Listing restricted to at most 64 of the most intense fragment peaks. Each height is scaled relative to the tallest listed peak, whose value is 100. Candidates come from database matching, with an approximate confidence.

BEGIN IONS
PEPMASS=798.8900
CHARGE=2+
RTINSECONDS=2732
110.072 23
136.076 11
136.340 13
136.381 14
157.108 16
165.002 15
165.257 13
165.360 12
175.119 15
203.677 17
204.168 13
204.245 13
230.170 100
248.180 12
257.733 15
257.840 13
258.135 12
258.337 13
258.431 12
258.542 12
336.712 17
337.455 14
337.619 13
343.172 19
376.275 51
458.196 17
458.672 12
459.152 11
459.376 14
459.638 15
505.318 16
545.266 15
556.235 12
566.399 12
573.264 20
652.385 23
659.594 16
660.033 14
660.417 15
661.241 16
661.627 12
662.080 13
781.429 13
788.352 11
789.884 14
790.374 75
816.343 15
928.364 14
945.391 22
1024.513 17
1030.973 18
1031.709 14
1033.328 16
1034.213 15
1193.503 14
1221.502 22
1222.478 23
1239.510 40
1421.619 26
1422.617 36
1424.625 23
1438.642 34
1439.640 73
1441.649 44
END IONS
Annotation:
* 376.28 = y1 +K(tmt)
* 505.32 = y2 +E
* 652.39 = y3 +F
* 781.43 = y4 +E
* 1024.51 = y6 +NE
* 343.17 = b3 +RGE
* 573.26 = b5 +TE
* 816.34 = b7 +NE
* 945.39 = b8 +E
* 1221.50 = b10 +FE
* 556.24 = b5-NH3
* 928.36 = b8-NH3
* 545.27 = a5
* 788.35 = a7
* 1193.50 = a10
* 789.88 = precursor-H2O++
* 790.37 = precursor-NH3++
* 230.17 = cleaved tag
Assignment: RGETENEEFEK(tmt) [confident]
Formula: C64[13C]4H106N17[15N]O26; Precursor mass error: +1.5 ppm; Share of listed intensity explained: 36%; Protein match: Caldesmon 1 (Cald1, E9QA15); Species: Mus musculus; Stretches of unproven order: R1-E3, T4-E5, N6-E7

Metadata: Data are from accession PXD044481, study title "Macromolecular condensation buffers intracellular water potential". The sample material stems from Mus musculus. The sample: material: primary lung fibroblasts; tmt channels: control, hypoosmotic, hyperosmotic, low temperature, high temperature (duplicates) mixed in one run. Digestion protease: trypsin. Note that the data were acquired on Q Exactive with HCD fragmentation.